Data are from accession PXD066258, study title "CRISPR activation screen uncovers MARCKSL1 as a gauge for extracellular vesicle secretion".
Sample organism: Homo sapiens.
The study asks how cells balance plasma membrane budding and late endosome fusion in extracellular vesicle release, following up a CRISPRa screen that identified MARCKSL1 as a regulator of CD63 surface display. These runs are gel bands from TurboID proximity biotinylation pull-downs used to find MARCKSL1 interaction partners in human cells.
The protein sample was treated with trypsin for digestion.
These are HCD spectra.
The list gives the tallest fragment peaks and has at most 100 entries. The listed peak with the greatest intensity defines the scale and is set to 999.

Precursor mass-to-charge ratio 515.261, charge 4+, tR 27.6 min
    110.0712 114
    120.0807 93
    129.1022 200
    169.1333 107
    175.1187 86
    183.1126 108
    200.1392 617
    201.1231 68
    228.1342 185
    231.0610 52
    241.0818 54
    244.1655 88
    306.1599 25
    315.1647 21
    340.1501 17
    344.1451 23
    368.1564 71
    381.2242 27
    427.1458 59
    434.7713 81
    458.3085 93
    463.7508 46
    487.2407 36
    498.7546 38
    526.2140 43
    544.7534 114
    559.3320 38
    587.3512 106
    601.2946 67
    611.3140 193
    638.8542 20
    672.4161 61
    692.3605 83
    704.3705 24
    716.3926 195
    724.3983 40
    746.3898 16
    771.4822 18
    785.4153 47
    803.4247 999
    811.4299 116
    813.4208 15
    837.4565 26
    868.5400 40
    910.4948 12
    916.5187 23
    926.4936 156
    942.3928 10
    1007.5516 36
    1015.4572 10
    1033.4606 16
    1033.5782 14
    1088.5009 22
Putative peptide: EGEEVMFKTPVSITEHPK (90%)
Mods: none
Calculated monoisotopic mass: 2057.0139 Da
Backbone bonds with an ion: 7 of 17
Precursor neutral mass: 2057.015 Da
Order taken from the database: E1-T9, T14-E15, P17-K18
Fragment ions: 129.1022 is y1-18, 611.3140 is y5, 811.4299 is y7, 110.0712 is imm. H, 120.0807 is imm. F, 244.1655 is y2, 427.1458 is b4-18, 526.2140 is b5-18, 724.3983 is y6, 1007.5516 is y9, 381.2242 is y3, 306.1599 is y5^2, 1033.4606 is b9-18, 910.4948 is y8